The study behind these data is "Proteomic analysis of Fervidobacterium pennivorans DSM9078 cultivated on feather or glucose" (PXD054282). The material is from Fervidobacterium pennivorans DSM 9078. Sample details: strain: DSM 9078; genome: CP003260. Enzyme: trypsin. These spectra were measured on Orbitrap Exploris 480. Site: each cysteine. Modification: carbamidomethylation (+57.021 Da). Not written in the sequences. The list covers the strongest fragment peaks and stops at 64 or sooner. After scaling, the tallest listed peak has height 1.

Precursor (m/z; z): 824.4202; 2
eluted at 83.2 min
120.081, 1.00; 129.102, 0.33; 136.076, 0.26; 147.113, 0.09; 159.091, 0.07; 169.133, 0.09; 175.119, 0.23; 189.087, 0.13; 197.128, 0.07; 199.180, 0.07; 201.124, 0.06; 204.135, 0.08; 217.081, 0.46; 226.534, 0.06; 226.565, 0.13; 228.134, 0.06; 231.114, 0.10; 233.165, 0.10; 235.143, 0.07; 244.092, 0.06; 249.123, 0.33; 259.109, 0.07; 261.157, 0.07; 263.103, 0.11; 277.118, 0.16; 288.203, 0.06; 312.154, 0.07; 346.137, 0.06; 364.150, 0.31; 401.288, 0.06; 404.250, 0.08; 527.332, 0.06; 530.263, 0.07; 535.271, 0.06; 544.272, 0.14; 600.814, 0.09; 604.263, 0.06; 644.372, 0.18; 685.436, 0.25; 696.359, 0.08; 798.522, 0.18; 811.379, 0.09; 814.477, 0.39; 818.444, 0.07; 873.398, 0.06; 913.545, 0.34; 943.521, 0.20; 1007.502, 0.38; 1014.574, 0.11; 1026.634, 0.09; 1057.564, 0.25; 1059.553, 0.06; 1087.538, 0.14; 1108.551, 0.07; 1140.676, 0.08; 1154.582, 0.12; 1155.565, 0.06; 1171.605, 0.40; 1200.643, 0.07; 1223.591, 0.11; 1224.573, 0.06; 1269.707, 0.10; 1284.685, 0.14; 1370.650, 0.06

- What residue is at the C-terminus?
  Arginine, symbol R.

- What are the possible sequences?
  SEFLNNEGINELLR (very high)

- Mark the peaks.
  imm(F) at 120.081; y1 at 175.119; a2 at 189.087; b2 at 217.081; LN internal at 228.134; FL-CO internal at 233.165; NE internal at 244.092; EF-CO internal at 249.123; EF-H2O internal at 259.109; FL internal at 261.157; EF internal at 277.118; y2 at 288.203; b3-H2O at 346.137; b3 at 364.150; y3 at 401.288; y5 at 644.372; y7 at 814.477; y8 at 943.521; y9 at 1057.564; y10-NH3 at 1154.582; y10 at 1171.605; y11 at 1284.685

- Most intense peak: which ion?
  The ion observed at m/z 120.081 is imm(F). It represents the immonium ion of phenylalanine.